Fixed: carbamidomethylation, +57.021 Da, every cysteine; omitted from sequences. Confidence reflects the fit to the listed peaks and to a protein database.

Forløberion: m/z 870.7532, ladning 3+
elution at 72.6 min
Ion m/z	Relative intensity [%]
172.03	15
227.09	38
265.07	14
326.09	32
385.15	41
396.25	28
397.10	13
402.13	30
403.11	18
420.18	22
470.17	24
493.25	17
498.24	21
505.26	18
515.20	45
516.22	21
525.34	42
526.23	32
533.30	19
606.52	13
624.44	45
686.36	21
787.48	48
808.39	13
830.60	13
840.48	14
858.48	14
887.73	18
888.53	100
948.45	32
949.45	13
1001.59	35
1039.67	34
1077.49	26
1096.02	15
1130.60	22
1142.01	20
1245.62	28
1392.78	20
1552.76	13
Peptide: GNFTLPEVAECFDEITYVELQK(+8.01) (firm, 99%)
Modified residues: a heavy SILAC label on K22
Formula: C111[13C]6H176N24[15N]2O39S
Mass error: -2.8 ppm
Explained intensity: 58%
Bonds covered: 14 of 21
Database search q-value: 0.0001
Source protein: Heterogeneous nuclear ribonucleoprotein U (HNRNPU, Q00839)
Position in protein: 638-659
Organism: Homo sapiens
Neutral mass: 2609.238 Da
Residues the ladder does not order: G1-N2, F3-T4, P6-V8, A9-E10, L20-K22
Peak labels:
  172.03 b2
  396.25 y3
  402.13 b4-H2O
  420.18 b4
  505.26 a5
  515.20 b5-H2O
  525.34 y4
  533.30 b5
  624.44 y5
  787.48 y6
  840.48 b8-H2O
  858.48 b8
  888.53 y7
  1001.59 y8
  1039.67 y17++
  1096.02 y18++
  1130.60 y9
  1245.62 y10
  1392.78 y11
  1552.76 y12

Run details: Sample organism: Homo sapiens. The sample: strain: HEK293 Flp-In T-REx; material: whole cell lysate; medium: SILAC DMEM high glucose with 10% dialyzed FBS; time: 72 h after siRNA transfection; silac mix: TRABD siRNA versus non-targeting siRNA. Proteins were proteolysed with trypsin. Spectra from Orbitrap Ascend, fragmentation method HCD. Low-resolution MS/MS; allow 0.5 m/z on fragment masses.